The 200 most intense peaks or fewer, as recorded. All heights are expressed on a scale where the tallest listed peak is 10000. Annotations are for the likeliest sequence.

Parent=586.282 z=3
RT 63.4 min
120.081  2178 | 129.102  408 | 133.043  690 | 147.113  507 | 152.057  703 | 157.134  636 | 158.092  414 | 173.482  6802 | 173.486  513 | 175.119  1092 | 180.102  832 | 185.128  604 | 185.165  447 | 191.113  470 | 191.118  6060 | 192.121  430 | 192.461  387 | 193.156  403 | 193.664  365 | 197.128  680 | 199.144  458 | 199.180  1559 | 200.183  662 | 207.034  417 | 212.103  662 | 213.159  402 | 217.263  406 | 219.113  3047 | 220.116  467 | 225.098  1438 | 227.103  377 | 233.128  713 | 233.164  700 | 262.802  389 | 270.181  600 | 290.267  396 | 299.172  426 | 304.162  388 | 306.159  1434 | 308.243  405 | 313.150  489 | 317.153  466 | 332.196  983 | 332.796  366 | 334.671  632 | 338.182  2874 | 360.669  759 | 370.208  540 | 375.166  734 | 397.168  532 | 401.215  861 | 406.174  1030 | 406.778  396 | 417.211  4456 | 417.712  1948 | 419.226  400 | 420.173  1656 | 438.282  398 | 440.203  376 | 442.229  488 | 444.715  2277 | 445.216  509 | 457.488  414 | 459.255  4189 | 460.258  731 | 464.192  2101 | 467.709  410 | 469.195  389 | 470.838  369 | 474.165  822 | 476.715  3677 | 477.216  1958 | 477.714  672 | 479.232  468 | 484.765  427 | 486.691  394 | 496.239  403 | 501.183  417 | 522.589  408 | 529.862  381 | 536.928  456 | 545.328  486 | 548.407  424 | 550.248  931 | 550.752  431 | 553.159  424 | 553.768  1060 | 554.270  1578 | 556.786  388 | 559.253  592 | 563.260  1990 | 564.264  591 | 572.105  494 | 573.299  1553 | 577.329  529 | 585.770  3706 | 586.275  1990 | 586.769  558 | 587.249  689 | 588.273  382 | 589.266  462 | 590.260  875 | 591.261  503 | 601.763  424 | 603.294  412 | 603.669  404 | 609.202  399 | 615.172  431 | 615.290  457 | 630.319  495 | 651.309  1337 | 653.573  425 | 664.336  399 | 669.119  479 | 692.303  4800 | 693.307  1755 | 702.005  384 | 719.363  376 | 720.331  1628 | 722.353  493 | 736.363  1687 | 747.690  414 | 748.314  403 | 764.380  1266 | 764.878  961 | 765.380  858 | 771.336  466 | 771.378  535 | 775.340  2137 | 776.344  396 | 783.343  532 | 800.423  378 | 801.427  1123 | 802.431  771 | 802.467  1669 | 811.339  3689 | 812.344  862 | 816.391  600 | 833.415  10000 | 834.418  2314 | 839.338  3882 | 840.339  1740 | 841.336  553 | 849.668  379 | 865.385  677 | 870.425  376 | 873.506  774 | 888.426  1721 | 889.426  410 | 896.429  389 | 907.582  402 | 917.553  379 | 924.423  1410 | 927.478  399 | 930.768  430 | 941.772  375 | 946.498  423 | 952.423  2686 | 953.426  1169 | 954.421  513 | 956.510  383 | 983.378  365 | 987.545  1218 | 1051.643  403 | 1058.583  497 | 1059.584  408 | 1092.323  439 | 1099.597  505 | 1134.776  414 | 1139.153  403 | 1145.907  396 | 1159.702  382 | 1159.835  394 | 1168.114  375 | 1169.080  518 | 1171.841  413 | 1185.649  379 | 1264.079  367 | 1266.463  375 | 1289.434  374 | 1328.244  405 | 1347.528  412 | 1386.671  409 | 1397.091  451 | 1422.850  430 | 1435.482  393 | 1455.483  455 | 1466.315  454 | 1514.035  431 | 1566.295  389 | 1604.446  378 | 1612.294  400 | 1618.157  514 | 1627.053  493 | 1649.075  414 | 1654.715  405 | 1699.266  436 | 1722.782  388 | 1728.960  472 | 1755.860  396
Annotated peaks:
129.102 y1-H2O
133.043 Imm-C(cam)
147.113 y1
225.098 b2
313.150 int. PNT
317.153 b6-H2O^2+
338.182 b3
375.166 int. PYN
397.168 b7-H2O^2+
406.174 b7^2+
417.211 y7^2+
417.712 y7^2+ 13C
442.229 y4-NH3
459.255 y4
460.258 y4 13C
474.165 int. PTDC[+57.0215]
553.768 y9^2+
573.299 y5
587.249 int. PTDC[+57.0215]L
651.309 b6
736.363 y6
783.343 a7
811.339 b7
812.344 b7 13C
816.391 y7-NH3
833.415 y7
834.418 y7 13C
896.429 a8
924.423 b8
946.498 y8
Possible sequences: {"SHLPTDC[+57.0215]LPYNPNTK": "very strong, 99%"}
Modifications: carbamidomethylation on C7
Elemental formula: C76H117N21O25S
Backbone bonds with an ion: 9 of 14
Taxon: Chlamydomonas reinhardtii
Measured neutral mass: 1755.824 Da
Residues the ladder does not order: S1-H2, P4-D6, P12-T14

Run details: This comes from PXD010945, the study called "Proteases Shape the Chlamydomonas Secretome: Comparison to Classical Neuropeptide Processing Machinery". The sample originates from Chlamydomonas reinhardtii. Recorded for this sample: material: soluble secretome of mating gametes; extract: SDS-PAGE gel slice, tryptic digest. Protease: trypsin. The peptide ions were fragmented by HCD; the mass spectrometer was Orbitrap Fusion.